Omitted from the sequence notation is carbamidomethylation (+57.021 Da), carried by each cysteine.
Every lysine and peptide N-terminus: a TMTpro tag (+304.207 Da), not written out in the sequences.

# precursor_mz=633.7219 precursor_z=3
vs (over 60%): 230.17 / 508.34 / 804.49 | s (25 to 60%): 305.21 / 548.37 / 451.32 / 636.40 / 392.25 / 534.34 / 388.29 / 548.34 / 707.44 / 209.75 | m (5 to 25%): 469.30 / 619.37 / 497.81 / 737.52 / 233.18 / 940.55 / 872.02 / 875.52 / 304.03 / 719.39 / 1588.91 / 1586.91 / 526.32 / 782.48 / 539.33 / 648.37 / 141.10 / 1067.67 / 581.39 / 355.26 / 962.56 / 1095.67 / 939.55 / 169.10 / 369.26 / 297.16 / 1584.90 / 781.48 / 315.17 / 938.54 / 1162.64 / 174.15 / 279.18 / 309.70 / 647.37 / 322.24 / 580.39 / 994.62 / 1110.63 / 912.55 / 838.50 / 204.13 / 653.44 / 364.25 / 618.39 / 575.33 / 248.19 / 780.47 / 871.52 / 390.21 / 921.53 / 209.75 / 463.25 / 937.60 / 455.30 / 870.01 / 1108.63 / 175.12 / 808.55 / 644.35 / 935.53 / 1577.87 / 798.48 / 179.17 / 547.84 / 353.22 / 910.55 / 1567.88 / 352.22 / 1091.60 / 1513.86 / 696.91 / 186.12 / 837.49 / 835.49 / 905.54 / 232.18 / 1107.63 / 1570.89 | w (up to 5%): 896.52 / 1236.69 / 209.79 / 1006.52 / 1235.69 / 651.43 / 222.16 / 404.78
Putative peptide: KAEGTPAQGK (0.99)
Calculated monoisotopic mass: 1898.1407 Da; Precursor mass error: +1.7 ppm; Share of listed intensity explained: 39%; Bonds covered: 9 of 9; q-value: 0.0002; Protein: Ribosome-binding protein 1 (Rrbp1, F1M853); Residues: 531-540
Interpreted peaks: 297.16 = internal PAQ; 305.21 = whole tag; 369.26 = b1++; 404.78 = b2++; 451.32 = y1+; 469.30 = b3++; 497.81 = b4++; 508.34 = y2+; 539.33 = b5-H2O++; 548.34 = b5++; 618.39 = y3-H2O+; 619.37 = y3-NH3+; 636.40 = y3+; 707.44 = y4+; 737.52 = b1+; 804.49 = y5+; 808.55 = b2+; 905.54 = y6+; 937.60 = b3+; 962.56 = y7+; 994.62 = b4+; 1067.67 = a5+; 1091.60 = y8+; 1095.67 = b5+; 1162.64 = y9+

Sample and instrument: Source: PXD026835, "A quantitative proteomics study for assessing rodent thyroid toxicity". The material is from Rattus norvegicus. Recorded for this sample: strain: Wistar (RjHan:WI), male; material: liver; fraction: 1. Digestion: trypsin. Instrument: Q Exactive HF (fragmentation by HCD).